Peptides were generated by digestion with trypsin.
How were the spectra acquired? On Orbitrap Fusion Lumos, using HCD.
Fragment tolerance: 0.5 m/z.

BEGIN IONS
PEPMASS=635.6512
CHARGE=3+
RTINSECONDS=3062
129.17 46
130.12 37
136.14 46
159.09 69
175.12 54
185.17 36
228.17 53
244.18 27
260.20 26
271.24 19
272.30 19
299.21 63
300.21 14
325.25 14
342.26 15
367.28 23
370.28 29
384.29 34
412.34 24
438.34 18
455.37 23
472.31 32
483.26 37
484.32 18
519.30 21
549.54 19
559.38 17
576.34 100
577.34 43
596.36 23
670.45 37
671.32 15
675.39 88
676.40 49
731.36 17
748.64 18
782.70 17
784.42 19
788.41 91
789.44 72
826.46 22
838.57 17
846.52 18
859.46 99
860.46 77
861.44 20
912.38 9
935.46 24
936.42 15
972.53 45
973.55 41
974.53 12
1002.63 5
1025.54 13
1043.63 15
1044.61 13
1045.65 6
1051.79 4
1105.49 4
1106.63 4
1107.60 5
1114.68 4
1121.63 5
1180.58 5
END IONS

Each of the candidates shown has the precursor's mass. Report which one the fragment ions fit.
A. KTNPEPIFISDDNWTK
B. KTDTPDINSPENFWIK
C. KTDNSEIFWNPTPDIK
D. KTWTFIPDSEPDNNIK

(C)
Matched b and y ions stand at 1 for A, 5 for B, 11 for C and 4 for D.

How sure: 0.99
Marked peaks:
260.20  y2 +IK
472.31  y4 +PD
670.45  y6 +PT
784.42  y7 +N
559.38  y9^2+ +FW
838.57  y14^2+
675.39  b6
788.41  b7 +I
935.46  b8 +F
1121.63  b9 +W
129.17  y1-H2O
455.37  y4-NH3
159.09  immonium W
671.32  y6 M+1
676.40  b6 M+1
936.42  b8 M+1